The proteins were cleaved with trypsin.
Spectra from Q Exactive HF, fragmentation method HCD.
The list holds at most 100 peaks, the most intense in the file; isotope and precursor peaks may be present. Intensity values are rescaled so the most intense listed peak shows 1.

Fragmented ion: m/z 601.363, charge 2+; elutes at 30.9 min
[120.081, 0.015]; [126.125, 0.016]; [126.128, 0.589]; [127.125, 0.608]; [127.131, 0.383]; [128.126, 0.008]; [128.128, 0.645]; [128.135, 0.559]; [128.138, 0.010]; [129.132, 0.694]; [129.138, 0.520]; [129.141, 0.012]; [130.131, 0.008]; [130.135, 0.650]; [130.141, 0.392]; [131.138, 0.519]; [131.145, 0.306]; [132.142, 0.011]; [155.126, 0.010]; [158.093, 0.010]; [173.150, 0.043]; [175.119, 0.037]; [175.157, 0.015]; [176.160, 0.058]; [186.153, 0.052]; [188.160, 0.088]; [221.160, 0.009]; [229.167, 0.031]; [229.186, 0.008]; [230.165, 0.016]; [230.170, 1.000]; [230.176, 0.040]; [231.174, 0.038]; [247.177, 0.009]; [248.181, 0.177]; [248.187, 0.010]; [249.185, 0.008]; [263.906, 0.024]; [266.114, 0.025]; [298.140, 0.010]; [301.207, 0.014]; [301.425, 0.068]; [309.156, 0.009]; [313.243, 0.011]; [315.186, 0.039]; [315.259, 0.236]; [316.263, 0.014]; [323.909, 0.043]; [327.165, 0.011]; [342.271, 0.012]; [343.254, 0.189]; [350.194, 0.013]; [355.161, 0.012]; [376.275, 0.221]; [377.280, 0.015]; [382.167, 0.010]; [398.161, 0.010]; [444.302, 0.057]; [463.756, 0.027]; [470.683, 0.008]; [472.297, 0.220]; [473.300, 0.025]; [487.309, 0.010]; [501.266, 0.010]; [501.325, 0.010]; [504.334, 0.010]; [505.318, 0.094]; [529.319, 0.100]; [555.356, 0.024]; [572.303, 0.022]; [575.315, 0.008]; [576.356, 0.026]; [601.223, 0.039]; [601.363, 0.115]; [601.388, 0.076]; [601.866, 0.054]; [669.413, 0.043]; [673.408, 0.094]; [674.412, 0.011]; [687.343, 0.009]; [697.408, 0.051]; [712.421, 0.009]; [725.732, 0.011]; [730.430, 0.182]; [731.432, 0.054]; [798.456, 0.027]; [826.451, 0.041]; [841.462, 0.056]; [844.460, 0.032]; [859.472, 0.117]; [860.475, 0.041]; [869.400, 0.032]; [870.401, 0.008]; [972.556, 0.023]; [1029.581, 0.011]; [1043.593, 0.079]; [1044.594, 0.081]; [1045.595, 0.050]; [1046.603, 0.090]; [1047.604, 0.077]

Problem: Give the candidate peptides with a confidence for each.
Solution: {"[+229.1629]-IEGPAEK[+229.1629]": "confident, 99%"}

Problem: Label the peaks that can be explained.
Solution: 126.125 reporter, 126.128 reporter, 127.125 reporter, 127.131 reporter, 128.126 reporter, 128.128 reporter, 128.135 reporter, 128.138 reporter, 129.132 reporter, 129.138 reporter, 129.141 reporter, 130.131 reporter, 130.135 reporter, 130.141 reporter, 131.138 reporter, 131.145 reporter, 132.142 reporter M+1, 230.170 whole tag, 231.174 whole tag M+1, 298.140 int(PAE), 315.259 a1, 316.263 a1 M+1, 343.254 b1, 355.161 int(EGPA), 376.275 y1, 377.280 y1 M+1, 444.302 a2, 472.297 b2, 473.300 b2 M+1, 487.309 y2-H2O, 501.325 a3, 505.318 y2, 529.319 b3, 576.356 y3, 601.363 p++, 601.866 p++ M+1, 669.413 a5, 673.408 y4, 674.412 y4 M+1, 697.408 b5, 712.421 y5-H2O, 730.430 y5, 731.432 y5 M+1, 798.456 a6, 826.451 b6, 841.462 y6-H2O, 859.472 y6, 860.475 y6 M+1

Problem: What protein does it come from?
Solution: Isoform 2 of Calcium-dependent secretion activator 2 (Cadps2, Q8BYR5-2), residues 825 to 831; it is shared, with other genes numbering 4.

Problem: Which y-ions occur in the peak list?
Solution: y1, y2, y3, y4, y5 and y6.

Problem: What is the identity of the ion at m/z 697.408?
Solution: m/z: 697.408 | Ion: b5 | Description: the first 5 residues (IEGPA), charge 1+

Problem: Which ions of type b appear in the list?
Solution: b1, b2, b3, b5 and b6.